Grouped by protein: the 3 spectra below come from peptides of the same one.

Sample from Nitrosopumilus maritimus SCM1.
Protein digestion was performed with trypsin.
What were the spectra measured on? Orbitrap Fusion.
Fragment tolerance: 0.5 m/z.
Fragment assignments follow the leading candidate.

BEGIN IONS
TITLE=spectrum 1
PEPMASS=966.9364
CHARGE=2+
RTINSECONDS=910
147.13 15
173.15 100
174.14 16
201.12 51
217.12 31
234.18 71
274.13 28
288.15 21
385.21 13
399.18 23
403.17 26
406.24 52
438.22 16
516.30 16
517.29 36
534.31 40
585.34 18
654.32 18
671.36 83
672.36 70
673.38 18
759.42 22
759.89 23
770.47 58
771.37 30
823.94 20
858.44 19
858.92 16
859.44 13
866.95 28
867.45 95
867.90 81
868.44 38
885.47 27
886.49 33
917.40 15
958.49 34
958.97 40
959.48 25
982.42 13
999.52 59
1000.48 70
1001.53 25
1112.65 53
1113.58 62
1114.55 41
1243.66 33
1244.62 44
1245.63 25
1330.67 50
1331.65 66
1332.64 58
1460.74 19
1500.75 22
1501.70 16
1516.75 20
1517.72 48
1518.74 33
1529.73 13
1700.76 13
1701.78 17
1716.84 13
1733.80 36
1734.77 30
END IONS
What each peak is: 147.13 y1, 173.15 a2, 201.12 b2, 234.18 y2, 288.15 b3, 399.18 b4-18, 406.24 y4, 516.30 y5-18, 517.29 y5-17, 534.31 y5, 585.34 b6-18, 654.32 y6-17, 671.36 y6, 770.47 y7, 771.37 y7 M+1, 866.95 y16^2, 885.47 y8, 982.42 y9-17, 999.52 y9, 1112.65 y10, 1243.66 y11, 1244.62 b12-18, 1330.67 y12, 1516.75 y14
Leading candidate: TVSEGESMLNDVHQGDSK
Confidence: 99%

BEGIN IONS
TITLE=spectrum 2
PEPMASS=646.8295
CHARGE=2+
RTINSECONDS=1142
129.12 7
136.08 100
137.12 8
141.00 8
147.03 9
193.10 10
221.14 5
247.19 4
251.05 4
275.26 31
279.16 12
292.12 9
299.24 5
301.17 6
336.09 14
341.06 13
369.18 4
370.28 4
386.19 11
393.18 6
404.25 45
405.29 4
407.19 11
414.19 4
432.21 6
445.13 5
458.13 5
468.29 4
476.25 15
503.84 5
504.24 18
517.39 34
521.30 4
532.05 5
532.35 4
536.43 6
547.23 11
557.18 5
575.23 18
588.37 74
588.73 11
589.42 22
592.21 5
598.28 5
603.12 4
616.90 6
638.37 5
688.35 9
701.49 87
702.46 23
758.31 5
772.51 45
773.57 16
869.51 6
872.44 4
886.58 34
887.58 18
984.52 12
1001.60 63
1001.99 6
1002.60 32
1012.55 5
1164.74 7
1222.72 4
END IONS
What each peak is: 136.08 imm. Y, 147.03 y1, 275.26 y3, 292.12 b3, 386.19 y4-18, 404.25 y4, 405.29 y4 M+1, 407.19 b4, 504.24 b5-17, 517.39 y5, 521.30 b5, 575.23 b6-17, 588.37 y6, 592.21 b6, 688.35 b7-17, 701.49 y7, 702.46 y7 M+1, 772.51 y8, 773.57 y8 M+1, 869.51 y9-17, 872.44 b9-17, 886.58 y9, 887.58 y9 M+1, 984.52 y10-17, 1001.60 y10, 1164.74 y11
Leading candidate: AGYDNALAIEGAK
Confidence: 99%

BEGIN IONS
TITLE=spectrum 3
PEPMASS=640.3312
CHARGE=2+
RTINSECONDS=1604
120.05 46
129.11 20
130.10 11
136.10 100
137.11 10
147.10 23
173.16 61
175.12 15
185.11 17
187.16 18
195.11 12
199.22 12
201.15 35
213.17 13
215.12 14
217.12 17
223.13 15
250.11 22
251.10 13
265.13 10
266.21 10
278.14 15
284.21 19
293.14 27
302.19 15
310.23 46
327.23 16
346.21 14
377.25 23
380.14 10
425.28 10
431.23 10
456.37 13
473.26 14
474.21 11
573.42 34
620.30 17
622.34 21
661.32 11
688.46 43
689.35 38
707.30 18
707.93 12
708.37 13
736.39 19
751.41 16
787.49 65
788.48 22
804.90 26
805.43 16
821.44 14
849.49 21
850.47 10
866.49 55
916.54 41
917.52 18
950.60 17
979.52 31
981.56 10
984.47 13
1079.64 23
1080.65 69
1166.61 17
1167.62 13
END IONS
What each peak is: 136.10 imm. Y, 173.16 a2, 175.12 y1, 201.15 b2, 346.21 b3-18, 573.42 y5, 688.46 y6, 707.30 b6, 736.39 a7, 787.49 y7, 788.48 y7 M+1, 849.49 a8, 916.54 y8, 917.52 y8 M+1, 1079.64 y9, 1166.61 y10, 1167.62 y10 M+1
Leading candidate: LSYEVDGLVER
Confidence: 99%

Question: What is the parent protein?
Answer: DNA primase DnaG (dnaG, A9A2F9).

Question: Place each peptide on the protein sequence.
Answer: LSYEVDGLVER (13-23), TVSEGESMLNDVHQGDSK (133-150), AGYDNALAIEGAK (187-199).

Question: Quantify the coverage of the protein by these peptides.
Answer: The peptides cover 42 of the 380 residues, i.e. 11%.